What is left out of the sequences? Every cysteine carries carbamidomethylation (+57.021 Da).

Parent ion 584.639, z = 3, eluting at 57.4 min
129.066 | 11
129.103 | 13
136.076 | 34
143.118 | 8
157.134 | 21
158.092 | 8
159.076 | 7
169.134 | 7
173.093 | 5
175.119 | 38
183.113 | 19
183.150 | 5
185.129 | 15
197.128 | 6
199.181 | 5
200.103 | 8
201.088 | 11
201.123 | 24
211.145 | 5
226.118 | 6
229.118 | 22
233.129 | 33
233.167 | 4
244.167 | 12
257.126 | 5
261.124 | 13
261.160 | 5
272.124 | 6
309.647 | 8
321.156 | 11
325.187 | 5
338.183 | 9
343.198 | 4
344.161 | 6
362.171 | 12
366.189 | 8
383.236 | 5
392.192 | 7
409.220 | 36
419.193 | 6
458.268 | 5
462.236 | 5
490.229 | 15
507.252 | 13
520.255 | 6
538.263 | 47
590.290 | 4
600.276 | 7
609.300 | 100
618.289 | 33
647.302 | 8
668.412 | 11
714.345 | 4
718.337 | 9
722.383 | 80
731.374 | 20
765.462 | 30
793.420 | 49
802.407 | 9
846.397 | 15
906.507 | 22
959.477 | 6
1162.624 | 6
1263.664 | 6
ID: LDPYTGAQLALAEAYR (confidence 0.99)
PTMs: none
Chemical formula: C79H122N20O25
Monoisotopic mass: 1750.8890 Da
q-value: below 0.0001
Protein: Phosphoribosylformylglycinamidine synthase subunit PurL (purL, A0ABY6I7X6)
Residues: 481-496
Labelled peaks:
609.300,y5
722.383,y6
793.420,y7
538.263,y4
175.119,y1
409.220,y3
136.076,imm(Y)
618.289,PYTGAQ internal
201.123,a2
229.118,b2
906.507,y8
157.134,LA-28 internal
846.397,b8
185.129,LA internal
490.229,PYTGA internal
261.124,y4-17^2+
362.171,PYT internal
321.156,y2-17
129.066,GA internal
201.088,AE internal
718.337,b7
338.183,y2
647.302,b6
158.092,y1-17
200.103,AQ internal
159.076,TG internal
392.192,y3-17
1162.624,y11
959.477,b9
272.124,AEA internal
1263.664,y12
520.255,y4-18
344.161,PYT-18 internal
419.193,PYTG internal
257.126,GAQ internal
173.093,AE-28 internal

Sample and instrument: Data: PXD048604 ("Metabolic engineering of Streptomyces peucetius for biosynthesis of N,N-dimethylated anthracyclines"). Organism: Streptomyces peucetius subsp. caesius. Digestion protease: trypsin. Fragmentation was carried out by HCD, with Q Exactive HF as the instrument.